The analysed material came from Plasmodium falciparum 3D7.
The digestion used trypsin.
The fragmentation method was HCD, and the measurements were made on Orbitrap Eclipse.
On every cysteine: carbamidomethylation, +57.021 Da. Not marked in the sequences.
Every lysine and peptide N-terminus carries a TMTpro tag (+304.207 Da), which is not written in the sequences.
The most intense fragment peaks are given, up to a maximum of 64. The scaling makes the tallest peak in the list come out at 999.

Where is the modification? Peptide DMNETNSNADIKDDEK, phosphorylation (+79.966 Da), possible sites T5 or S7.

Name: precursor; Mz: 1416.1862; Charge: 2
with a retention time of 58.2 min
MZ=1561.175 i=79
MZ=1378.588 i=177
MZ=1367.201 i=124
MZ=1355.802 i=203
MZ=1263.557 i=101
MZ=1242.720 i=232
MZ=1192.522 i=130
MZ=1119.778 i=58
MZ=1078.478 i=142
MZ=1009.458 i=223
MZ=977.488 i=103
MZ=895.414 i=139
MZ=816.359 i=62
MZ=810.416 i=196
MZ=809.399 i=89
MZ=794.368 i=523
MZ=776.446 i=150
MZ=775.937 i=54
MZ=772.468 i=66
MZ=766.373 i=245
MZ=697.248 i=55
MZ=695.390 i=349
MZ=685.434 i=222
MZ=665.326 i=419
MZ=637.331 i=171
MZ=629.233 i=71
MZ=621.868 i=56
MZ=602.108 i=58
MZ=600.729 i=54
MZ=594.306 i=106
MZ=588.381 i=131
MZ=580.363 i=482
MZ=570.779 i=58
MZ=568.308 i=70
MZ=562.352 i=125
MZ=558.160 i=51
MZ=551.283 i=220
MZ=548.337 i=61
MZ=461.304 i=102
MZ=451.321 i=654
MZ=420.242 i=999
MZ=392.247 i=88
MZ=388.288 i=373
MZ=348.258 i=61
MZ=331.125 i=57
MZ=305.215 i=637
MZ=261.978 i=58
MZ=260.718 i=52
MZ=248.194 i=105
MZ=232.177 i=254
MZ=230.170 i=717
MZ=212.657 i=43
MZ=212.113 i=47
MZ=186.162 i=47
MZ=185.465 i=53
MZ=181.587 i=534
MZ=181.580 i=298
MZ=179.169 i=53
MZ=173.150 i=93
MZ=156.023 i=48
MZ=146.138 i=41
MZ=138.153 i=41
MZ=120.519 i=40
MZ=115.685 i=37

The site of modification is S7; the peptide is DMNETNS(+79.97)NADIKDDEK. When tested against b5 at 895.414 and b6 at 1009.458, the placement at S7 holds and the placement at T5 does not.

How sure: firm
What each peak is:
  305.215 tag ion
  392.247 a1
  420.242 b1
  451.321 y1
  548.337 KD internal
  551.283 b2
  562.352 y2-H2O
  580.363 y2
  637.331 a3
  665.326 b3
  695.390 y3
  766.373 a4
  776.446 DIKD internal
  794.368 b4
  810.416 y4
  895.414 b5
  1009.458 b6
  1078.478 b7-H3PO4
  1192.522 b8-H3PO4
  1242.720 y5
  1263.557 b9-H3PO4
  1355.802 y6
  1367.201 precursor-H3PO4++
  1378.588 b10-H3PO4